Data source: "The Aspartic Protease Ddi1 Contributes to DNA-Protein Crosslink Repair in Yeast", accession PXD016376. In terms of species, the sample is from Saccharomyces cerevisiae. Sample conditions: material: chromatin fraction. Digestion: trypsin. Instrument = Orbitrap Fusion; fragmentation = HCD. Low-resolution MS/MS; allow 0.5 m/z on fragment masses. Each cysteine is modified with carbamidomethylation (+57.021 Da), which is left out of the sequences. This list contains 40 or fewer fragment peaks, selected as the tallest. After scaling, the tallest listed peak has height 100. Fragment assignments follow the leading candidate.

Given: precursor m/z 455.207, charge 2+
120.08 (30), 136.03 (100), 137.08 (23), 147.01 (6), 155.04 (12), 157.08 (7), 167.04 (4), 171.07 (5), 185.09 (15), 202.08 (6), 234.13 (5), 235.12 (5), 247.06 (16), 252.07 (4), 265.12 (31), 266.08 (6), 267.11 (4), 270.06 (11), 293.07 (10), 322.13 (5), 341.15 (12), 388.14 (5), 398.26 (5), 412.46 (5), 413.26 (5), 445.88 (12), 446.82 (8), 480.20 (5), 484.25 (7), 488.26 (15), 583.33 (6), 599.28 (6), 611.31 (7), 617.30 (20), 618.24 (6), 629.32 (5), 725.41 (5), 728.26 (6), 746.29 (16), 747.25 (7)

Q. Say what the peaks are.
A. 155.04 is y1 +K(+8); 270.06 is y2 +D; 341.15 is y3 +A; 488.26 is y4 +F; 617.30 is y5 +E; 746.29 is y6 +E; 293.07 is b2 +YE; 252.07 is y2-H2O; 599.28 is y5-H2O; 728.26 is y6-H2O; 265.12 is a2; 120.08 is imm F; 618.24 is y5 M+1; 747.25 is y6 M+1

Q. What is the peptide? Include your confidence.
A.
1. YEEFADK(+8): very high

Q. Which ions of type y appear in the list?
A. y1, y2, y3, y4, y5 and y6.